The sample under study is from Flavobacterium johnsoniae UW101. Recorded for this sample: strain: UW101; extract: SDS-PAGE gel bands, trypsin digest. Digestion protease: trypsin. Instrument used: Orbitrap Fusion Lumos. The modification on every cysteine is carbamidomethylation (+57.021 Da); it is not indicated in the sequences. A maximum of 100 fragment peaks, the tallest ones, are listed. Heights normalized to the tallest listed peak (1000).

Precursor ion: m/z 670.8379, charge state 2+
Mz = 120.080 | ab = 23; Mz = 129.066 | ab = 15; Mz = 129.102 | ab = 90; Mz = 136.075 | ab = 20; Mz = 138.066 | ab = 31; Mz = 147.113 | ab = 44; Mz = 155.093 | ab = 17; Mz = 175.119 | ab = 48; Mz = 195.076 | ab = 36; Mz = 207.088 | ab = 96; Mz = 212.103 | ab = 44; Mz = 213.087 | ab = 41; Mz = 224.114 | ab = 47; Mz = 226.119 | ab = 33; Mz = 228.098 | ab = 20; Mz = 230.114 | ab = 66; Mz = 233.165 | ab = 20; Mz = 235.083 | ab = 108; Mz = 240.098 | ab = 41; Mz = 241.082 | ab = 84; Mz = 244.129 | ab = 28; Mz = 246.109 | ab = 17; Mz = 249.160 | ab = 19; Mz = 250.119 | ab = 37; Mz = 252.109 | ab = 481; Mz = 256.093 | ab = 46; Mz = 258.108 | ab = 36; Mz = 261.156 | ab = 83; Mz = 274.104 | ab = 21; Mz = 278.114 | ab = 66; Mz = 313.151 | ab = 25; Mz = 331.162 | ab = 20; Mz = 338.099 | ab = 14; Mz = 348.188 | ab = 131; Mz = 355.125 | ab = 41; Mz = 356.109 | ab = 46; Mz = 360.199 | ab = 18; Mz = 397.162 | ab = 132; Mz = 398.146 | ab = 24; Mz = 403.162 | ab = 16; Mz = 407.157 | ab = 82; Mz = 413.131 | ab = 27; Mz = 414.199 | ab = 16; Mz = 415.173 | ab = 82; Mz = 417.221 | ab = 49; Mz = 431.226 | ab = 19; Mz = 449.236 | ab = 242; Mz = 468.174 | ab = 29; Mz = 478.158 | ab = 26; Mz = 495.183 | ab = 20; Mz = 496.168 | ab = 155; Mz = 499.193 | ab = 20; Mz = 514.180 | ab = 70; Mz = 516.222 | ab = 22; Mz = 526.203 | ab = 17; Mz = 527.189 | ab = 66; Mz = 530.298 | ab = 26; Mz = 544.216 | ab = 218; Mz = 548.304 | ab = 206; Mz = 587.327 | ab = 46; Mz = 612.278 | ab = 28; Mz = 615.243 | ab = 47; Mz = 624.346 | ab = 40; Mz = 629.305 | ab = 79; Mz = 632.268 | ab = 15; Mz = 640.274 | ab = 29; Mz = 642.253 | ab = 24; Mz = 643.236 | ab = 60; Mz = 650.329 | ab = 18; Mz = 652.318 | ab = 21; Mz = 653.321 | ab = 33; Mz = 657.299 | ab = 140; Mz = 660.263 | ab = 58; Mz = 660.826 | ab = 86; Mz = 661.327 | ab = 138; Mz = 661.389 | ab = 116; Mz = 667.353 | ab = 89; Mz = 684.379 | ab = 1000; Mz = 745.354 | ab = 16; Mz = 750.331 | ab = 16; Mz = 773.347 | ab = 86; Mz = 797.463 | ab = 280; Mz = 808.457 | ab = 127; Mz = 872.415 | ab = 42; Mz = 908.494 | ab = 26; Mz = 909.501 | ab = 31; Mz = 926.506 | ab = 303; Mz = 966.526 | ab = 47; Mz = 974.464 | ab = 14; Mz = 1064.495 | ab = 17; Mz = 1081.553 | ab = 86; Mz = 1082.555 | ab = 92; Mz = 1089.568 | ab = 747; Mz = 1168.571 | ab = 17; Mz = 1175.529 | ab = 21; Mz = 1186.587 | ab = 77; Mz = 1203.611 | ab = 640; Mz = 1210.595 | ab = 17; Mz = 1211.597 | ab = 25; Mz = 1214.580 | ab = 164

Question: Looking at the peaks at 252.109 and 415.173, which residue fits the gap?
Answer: The spacing of 163.064 matches tyrosine (Y), whose residue mass is 163.063.

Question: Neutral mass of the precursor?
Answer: 1339.661 Da, the result of (m/z minus 1.00728) times 2.

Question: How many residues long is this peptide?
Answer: The peptide is 12 residues long.

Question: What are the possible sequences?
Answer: HNYEIPGIGGQR
Posterior probability: 99%

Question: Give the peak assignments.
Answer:
m/z 175.12: y1
m/z 360.20: y3
m/z 417.22: y4
m/z 587.33: y6
m/z 684.38: y7
m/z 797.46: y8
m/z 926.51: y9
m/z 1089.57: y10
m/z 1203.61: y11
m/z 252.11: b2
m/z 415.17: b3
m/z 544.22: b4
m/z 657.30: b5
m/z 667.35: y7-NH3
m/z 908.49: y9-H2O
m/z 1186.59: y11-NH3
m/z 235.08: b2-NH3
m/z 397.16: b3-H2O
m/z 398.15: b3-NH3
m/z 526.20: b4-H2O
m/z 527.19: b4-NH3
m/z 640.27: b5-NH3
m/z 224.11: a2
m/z 516.22: a4
m/z 629.31: a5
m/z 250.12: internal-NY-CO
m/z 278.11: internal-NY
m/z 407.16: internal-NYE
m/z 136.08: Imm-Y
Probably mixed in: QEDGTFIVTSNK, 2+, precursor 669.83. Ions: y1 147.11, b2 258.11, y2 261.16, y3 348.19, y4 449.24, y5 548.30, y6 661.39, y7 808.46, y8 909.50, y9 966.53, y10 1081.55, y11 1210.60